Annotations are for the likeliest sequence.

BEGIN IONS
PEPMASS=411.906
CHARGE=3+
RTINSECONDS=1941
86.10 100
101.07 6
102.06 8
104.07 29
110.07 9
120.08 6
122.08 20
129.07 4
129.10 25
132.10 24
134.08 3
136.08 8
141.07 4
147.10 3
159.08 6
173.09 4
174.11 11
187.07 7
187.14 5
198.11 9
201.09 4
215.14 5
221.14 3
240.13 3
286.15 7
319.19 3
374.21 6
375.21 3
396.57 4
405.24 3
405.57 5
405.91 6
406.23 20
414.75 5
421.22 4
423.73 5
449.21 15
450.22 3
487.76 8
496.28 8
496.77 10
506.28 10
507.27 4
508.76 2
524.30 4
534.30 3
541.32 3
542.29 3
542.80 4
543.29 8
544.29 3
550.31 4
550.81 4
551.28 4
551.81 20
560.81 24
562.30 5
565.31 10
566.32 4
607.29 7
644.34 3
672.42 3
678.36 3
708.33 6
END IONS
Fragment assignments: {"y1 +L": 132.10, "y5": 672.42, "b2 +RE": 286.15, "b3 +Y": 449.21, "b4 +L": 562.30, "b6(2+) +QR": 423.73, "b7(2+) +Q": 487.76, "b8(2+) +K": 551.81, "b4-18": 544.29, "b8-18(2+)": 542.80, "b8-17(2+)": 543.29, "a3": 421.22, "prec-18(3+)": 405.91, "prec-17(3+)": 406.23, "int. QRQK": 541.32, "imm(L/I)": 86.10, "imm(Q)": 101.07, "imm(E)": 102.06, "imm(Y)": 136.08}
Assignment: REYLQRQKL (confidence 99%)
Molecular formula: C54H92N18O15; Theoretical neutral mass: 1232.6990 Da; Share of listed intensity explained: 46%; Bonds covered: 6 of 8; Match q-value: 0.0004; Protein: tRNA wybutosine-synthesizing protein 2 homolog (TRMT12, Q53H54); Location: 34-42; Order taken from the database: R1-E2, Q5-R6

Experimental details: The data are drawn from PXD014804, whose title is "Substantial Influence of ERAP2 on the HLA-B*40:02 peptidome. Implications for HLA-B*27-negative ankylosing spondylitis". The sample was prepared from Homo sapiens. The sample: strain: HMy2.C1R transfected with HLA-B*40:02; material: B lymphoblastoid cells; extract: HLA class I-bound peptides (W6/32 immunoaffinity, acid elution). Measurement was carried out with no protease digestion. Instrument: Q Exactive, HCD.